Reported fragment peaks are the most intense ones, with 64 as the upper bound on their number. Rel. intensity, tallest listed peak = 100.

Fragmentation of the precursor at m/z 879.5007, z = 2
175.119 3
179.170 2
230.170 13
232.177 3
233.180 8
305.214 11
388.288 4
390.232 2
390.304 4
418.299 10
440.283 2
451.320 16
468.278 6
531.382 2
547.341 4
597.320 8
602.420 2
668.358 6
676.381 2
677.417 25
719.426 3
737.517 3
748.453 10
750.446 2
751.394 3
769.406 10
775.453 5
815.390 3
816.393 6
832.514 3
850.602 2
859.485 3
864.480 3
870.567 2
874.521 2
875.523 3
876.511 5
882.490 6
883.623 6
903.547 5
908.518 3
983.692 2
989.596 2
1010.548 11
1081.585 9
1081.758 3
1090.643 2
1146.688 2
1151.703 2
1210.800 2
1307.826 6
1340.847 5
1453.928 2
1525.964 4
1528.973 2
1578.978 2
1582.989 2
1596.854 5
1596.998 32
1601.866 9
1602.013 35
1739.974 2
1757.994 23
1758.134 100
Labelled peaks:
y1+ +K(tmtpro): 451.320
y3+ +PE: 677.417
y4+ +A: 748.453
y5+ +Q: 876.511
y6+ +I: 989.596
y7+ +T: 1090.643
b1+ +(tmtpro)-Y: 468.278
b2+ +E: 597.320
b3+ +A: 668.358
b4+ +T: 769.406
b5+ +I: 882.490
b6+ +Q: 1010.548
b7+ +A: 1081.585
y5-NH3+: 859.485
b4-H2O+: 751.394
b5-H2O+: 864.480
a1+: 440.283
p+: 1757.994
whole tag: 305.214
Top hit: (tmtpro)-YEATIQAPEK(tmtpro)
Confidence: firm, 99%
Modified residues: a TMTpro tag on the N-terminus and a TMTpro tag on K10 | Chemical formula: C67[13C]14H130N14[15N]4O24 | Explained intensity: 33% | Source protein: Ovostatin-like isoform X1 (LOC103050633, A0A9F3QRM0) | Location: 221-230 | Species: Python bivittatus | Observed mass: 1756.987 Da

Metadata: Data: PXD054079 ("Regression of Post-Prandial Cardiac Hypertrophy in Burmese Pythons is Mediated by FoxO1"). organism=Python bivittatus. Conditions of this sample: material: heart ventricle tissue; mixed: pooled feeding timepoints (TMT multiplex). Protein digestion was performed with trypsin. The experiment used Q Exactive HF-X as its mass spectrometer. Note that fragments of known charge are reported as if singly charged.